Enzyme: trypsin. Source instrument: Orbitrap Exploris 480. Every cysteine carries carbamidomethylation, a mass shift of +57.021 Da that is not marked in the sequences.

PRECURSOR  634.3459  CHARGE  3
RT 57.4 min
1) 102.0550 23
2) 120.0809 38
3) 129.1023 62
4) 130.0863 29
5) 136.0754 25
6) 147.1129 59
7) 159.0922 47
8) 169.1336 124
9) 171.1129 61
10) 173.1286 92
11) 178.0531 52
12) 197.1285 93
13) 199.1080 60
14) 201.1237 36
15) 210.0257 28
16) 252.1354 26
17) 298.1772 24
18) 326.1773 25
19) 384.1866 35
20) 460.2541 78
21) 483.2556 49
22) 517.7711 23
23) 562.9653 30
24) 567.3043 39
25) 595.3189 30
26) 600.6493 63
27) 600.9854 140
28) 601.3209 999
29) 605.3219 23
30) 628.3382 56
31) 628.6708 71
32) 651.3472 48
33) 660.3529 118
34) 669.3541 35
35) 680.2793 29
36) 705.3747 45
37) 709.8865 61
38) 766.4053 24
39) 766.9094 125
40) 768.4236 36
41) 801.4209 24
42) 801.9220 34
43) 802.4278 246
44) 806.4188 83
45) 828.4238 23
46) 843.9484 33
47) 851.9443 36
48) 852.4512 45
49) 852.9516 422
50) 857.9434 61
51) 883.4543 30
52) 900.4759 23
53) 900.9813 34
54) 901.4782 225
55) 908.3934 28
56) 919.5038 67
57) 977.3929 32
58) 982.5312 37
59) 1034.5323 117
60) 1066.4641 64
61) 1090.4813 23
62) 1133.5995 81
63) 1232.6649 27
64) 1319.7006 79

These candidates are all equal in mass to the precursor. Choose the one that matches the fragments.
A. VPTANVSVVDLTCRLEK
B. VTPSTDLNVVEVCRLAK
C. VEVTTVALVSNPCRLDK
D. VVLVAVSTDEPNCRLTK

Answer A: VPTANVSVVDLTCRLEK.

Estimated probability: 99%
Interpreted peaks: 601.3209 is y16+++; 852.9516 is y15++; 802.4278 is y14++; 901.4782 is y16++; 766.9094 is y13++; 169.1336 is a2; 660.3529 is y11++; 1034.5323 is y8; 197.1285 is b2; 806.4188 is y6; 1133.5995 is y9; 1319.7006 is y11; 460.2541 is y7++; 628.6708 is prec-NH3+++; 919.5038 is y7; 129.1023 is y1-H2O; 171.1129 is internal-PT-CO; 709.8865 is y12++; 199.1080 is internal-PT; 147.1129 is y1; 628.3382 is prec-H2O+++; 483.2556 is b5; 651.3472 is b7-H2O; 705.3747 is y5; 567.3043 is y9++; 982.5312 is b10; 768.4236 is b8; 384.1866 is internal-PTAN; 669.3541 is b7; 843.9484 is y15-H2O++; 130.0863 is y1-NH3; 1232.6649 is y10; 298.1772 is b3; 102.0550 is imm. E; 517.7711 is y8++